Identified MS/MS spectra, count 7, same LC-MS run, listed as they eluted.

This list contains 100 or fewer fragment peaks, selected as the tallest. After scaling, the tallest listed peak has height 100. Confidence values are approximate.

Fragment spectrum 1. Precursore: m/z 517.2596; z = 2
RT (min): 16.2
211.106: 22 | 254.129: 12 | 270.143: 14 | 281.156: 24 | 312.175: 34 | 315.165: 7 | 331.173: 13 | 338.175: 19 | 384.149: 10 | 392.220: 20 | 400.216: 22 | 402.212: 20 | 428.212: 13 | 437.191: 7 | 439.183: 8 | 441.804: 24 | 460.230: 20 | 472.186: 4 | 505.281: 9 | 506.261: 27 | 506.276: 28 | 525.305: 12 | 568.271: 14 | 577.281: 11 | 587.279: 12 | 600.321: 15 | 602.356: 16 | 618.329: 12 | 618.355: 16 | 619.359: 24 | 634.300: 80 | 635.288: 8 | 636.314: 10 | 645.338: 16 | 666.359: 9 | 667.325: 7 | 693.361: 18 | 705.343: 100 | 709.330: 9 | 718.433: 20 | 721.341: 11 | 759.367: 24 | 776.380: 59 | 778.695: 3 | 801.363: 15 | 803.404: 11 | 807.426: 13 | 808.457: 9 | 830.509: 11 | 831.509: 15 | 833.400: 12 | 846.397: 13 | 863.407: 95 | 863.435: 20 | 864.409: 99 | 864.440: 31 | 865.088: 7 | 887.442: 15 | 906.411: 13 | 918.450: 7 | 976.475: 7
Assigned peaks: 577.281 -> y5; 634.300 -> y6 +G; 705.343 -> y7 +A; 776.380 -> y8 +A; 863.407 -> y9 +S; 400.216 -> b5; 759.367 -> y8-NH3; 846.397 -> y9-NH3; 864.409 -> y9 iso1
Leading candidate: AVSAAGLDDSK (0.99)

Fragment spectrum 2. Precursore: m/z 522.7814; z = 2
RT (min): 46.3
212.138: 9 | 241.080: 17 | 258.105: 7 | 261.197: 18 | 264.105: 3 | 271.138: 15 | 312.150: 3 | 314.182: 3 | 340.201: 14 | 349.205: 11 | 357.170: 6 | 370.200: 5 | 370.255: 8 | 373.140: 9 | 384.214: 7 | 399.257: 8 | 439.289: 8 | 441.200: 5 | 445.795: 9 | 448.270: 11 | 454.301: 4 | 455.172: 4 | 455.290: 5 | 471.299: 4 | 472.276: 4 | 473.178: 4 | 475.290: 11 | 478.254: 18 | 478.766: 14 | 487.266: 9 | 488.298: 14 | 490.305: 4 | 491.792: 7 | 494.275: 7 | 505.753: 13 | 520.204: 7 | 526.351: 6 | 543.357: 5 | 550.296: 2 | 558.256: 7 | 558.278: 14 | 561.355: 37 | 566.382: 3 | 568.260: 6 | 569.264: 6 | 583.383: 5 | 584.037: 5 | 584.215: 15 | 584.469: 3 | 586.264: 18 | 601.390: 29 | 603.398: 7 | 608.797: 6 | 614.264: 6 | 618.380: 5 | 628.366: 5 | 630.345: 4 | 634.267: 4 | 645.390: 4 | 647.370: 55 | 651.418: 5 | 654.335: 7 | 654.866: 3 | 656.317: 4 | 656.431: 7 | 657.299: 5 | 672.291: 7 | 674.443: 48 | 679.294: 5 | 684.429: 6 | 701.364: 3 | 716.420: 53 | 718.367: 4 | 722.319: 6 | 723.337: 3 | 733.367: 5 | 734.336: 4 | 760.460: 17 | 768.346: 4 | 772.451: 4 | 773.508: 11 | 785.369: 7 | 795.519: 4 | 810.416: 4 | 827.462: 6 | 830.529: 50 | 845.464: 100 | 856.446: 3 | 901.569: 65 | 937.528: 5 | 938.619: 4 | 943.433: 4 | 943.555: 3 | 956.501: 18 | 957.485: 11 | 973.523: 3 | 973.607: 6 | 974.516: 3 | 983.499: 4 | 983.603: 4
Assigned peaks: 601.390 -> y5; 716.420 -> y6 +D; 845.464 -> y7 +E; 973.523 -> y8 +Q; 487.266 -> y8++; 672.291 -> b6; 785.369 -> b7 +L; 583.383 -> y5-H2O; 827.462 -> y7-H2O; 956.501 -> y8-NH3; 478.254 -> y8-H2O++; 768.346 -> b7-NH3; 455.290 -> LDLI internal
Leading candidate: AQEDLDLIK (0.99)

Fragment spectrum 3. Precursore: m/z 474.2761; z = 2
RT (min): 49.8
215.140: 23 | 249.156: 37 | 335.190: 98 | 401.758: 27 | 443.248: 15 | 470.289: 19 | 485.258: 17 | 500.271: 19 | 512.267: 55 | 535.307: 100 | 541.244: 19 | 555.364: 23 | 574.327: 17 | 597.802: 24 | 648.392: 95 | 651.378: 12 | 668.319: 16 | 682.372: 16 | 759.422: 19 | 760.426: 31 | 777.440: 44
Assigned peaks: 335.190 -> y3 +STK; 535.307 -> y5 +SL; 648.392 -> y6 +L; 777.440 -> y7 +E; 500.271 -> b5; 759.422 -> y7-H2O; 682.372 -> b7-H2O; 443.248 -> IELS internal
Leading candidate: GIELSLSTK (0.99)

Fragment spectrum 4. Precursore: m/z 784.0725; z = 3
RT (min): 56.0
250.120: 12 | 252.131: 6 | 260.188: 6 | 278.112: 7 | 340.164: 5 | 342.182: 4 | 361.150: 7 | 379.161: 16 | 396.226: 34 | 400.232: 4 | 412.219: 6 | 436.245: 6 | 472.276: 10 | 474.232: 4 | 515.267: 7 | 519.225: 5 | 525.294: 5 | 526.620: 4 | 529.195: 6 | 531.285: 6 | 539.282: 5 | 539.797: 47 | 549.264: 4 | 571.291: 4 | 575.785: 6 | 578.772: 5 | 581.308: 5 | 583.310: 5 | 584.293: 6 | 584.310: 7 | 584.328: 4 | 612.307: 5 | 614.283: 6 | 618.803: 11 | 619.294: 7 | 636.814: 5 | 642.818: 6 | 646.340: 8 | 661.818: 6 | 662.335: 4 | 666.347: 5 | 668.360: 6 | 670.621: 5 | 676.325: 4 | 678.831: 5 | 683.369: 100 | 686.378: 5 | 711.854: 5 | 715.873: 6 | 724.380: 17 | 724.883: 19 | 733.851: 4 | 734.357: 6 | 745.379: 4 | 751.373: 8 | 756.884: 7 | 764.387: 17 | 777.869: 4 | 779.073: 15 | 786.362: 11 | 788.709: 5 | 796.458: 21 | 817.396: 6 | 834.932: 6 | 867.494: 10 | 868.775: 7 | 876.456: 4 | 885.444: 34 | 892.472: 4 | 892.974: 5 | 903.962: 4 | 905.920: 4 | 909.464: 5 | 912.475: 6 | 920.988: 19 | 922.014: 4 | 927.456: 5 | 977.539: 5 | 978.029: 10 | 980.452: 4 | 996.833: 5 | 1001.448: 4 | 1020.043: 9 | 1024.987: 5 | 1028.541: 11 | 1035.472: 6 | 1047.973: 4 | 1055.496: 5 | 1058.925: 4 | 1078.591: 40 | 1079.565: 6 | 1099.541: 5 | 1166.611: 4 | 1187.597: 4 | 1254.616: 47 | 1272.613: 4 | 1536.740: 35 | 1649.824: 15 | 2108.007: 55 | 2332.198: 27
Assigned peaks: 472.276 -> y4; 683.369 -> y6 +PN; 796.458 -> y7 +I; 867.494 -> y8 +A; 1078.591 -> y10 +PN; 539.797 -> y10++; 583.310 -> y11++ +S; 724.380 -> y14++ +PGQ; 278.112 -> b2 +NY; 379.161 -> b3 +T; 549.264 -> b5 +IG; 1272.613 -> b13; 666.347 -> y6-NH3; 531.285 -> y10-NH3++; 715.873 -> y14-NH3++; 892.472 -> y18-H2O++; 892.974 -> y18-NH3++; 920.988 -> y19-H2O++; 978.029 -> y20-NH3++; 1028.541 -> y21-NH3++; 361.150 -> b3-H2O; 474.232 -> b4-H2O; 885.444 -> b9-H2O; 1254.616 -> b13-H2O; 1536.740 -> b16-H2O; 1649.824 -> b17-H2O; 250.120 -> a2; 396.226 -> PNAI internal; 724.883 -> y14++ iso1
Leading candidate: NYTIGGTPVPGQSPNAIPNPDLK (0.90)

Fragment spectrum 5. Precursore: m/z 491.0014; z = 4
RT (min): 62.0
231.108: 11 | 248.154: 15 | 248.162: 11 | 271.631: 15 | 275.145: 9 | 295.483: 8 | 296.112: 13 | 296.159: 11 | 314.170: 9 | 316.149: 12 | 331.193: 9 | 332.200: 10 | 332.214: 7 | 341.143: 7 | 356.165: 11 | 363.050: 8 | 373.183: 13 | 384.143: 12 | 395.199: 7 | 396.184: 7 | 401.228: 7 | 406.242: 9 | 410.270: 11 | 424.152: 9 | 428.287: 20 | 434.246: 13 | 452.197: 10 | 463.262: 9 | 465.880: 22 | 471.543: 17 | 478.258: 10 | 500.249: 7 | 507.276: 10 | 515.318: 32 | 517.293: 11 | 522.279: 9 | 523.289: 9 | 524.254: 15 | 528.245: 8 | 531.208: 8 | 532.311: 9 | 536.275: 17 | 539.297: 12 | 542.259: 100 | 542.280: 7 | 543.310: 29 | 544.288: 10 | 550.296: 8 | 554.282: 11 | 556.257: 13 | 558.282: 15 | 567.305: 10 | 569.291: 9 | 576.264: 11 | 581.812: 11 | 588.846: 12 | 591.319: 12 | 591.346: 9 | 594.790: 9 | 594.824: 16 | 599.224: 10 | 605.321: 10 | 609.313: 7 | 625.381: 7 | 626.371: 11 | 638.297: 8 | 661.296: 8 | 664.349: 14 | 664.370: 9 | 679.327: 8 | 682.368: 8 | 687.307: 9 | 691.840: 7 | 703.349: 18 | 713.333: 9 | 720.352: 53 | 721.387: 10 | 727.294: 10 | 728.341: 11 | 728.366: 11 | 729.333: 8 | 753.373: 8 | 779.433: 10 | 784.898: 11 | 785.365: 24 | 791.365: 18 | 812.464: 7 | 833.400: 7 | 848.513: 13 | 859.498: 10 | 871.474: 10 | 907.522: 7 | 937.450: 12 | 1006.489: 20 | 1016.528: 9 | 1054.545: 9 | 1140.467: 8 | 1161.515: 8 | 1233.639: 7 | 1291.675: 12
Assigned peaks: 248.162 -> y2 +TK; 395.199 -> y3 +M[+15.9949]; 542.259 -> y4 +F; 271.631 -> y4++; 728.341 -> y5 +W; 785.365 -> y6 +G; 428.287 -> b4; 543.310 -> b5 +D; 1233.639 -> b12; 524.254 -> y4-H2O; 356.165 -> y5-NH3++; 410.270 -> b4-H2O; 401.228 -> b7-NH3++; 544.288 -> b10-H2O++; 515.318 -> a5; 316.149 -> TVD internal
Leading candidate: KVTVDKFEASAGWFM[+15.9949]TK (0.90)

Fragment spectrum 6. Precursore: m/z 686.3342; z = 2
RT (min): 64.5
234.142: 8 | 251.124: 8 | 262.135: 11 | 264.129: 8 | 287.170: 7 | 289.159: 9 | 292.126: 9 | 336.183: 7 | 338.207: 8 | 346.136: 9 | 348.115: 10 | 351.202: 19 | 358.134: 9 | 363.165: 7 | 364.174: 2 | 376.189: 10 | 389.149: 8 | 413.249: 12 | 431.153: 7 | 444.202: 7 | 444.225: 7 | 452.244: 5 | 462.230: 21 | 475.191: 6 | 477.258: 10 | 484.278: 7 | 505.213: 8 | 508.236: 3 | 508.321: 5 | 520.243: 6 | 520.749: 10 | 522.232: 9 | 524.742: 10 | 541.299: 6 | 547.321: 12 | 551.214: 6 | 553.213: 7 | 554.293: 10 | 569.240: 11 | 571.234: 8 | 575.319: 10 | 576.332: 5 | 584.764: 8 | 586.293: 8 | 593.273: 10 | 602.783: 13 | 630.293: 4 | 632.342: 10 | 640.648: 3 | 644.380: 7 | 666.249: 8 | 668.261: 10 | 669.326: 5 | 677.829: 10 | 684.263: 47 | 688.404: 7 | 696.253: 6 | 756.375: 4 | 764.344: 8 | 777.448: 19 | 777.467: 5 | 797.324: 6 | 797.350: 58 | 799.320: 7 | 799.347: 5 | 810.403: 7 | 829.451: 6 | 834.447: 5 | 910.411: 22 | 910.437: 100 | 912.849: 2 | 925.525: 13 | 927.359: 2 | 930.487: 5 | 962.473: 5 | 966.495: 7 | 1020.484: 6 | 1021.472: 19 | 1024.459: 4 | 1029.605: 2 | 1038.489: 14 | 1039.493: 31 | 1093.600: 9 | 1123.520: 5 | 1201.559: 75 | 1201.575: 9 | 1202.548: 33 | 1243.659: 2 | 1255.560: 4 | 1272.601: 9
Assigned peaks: 262.135 -> y2 +DK; 569.240 -> y4 +C[+57.0215]F; 684.263 -> y5 +D; 797.350 -> y6 +I; 910.437 -> y7 +I; 1038.489 -> y8 +Q; 1201.559 -> y9 +Y; 1272.601 -> y10 +A; 462.230 -> b4; 575.319 -> b5 +I; 688.404 -> b6 +I; 666.249 -> y5-H2O; 1020.484 -> y8-H2O; 1021.472 -> y8-NH3; 1255.560 -> y10-NH3; 444.225 -> b4-H2O; 547.321 -> a5; 677.829 -> p-NH3++; 363.165 -> AYQ internal; 389.149 -> IDC[+57.0215] internal
Leading candidate: VAYQIIDC[+57.0215]FDK (0.99)

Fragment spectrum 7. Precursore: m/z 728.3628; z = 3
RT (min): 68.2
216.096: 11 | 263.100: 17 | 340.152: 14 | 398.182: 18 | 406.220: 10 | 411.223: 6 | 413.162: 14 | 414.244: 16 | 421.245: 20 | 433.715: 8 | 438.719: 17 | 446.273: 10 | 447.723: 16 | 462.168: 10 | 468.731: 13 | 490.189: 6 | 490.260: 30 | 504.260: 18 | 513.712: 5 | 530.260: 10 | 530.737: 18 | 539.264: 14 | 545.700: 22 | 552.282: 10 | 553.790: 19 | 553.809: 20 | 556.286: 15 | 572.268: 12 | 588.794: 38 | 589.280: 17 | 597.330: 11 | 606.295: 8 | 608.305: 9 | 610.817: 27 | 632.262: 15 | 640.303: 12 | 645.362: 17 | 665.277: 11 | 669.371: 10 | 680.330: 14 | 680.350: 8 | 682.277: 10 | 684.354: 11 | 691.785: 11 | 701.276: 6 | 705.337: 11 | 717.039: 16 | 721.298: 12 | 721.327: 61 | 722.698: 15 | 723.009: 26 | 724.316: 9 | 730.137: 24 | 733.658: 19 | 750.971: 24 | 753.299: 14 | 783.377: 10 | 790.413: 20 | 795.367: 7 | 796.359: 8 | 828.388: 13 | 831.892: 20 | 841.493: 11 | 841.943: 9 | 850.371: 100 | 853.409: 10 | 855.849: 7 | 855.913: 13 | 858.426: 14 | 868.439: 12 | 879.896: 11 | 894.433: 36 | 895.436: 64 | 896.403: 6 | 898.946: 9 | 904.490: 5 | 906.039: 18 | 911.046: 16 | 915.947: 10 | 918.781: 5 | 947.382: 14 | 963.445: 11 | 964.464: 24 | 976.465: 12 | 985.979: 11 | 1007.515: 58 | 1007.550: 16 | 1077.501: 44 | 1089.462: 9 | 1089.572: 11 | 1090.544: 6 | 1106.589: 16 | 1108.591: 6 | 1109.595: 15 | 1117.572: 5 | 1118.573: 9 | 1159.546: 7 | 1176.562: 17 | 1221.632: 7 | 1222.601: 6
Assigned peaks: 446.273 -> y4; 606.295 -> y5 +C[+57.0215]; 721.327 -> y6 +D; 850.371 -> y7 +E; 963.445 -> y8 +I; 1077.501 -> y9 +N; 539.264 -> y9++; 1176.562 -> y10 +V; 588.794 -> y10++; 552.282 -> b5; 680.330 -> b6 +Q; 795.367 -> b7 +D; 398.182 -> b7++; 894.433 -> b8 +V; 447.723 -> b8++; 1007.515 -> b9 +I; 504.260 -> b9++; 1106.589 -> b10 +V; 553.790 -> b10++; 610.817 -> b11++ +N; 589.280 -> y5-NH3; 530.737 -> y9-NH3++; 1159.546 -> y10-NH3; 438.719 -> b8-H2O++; 1089.572 -> b10-NH3; 722.698 -> p-NH3+++
Leading candidate: LHDVSQDVIVNIEDC[+57.0215]GTLR (0.99)

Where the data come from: Material from Flavobacterium johnsoniae was analysed. Sample conditions: medium: CYE medium. Protease for the digest: trypsin. Measurements were performed with timsTOF Pro as the instrument.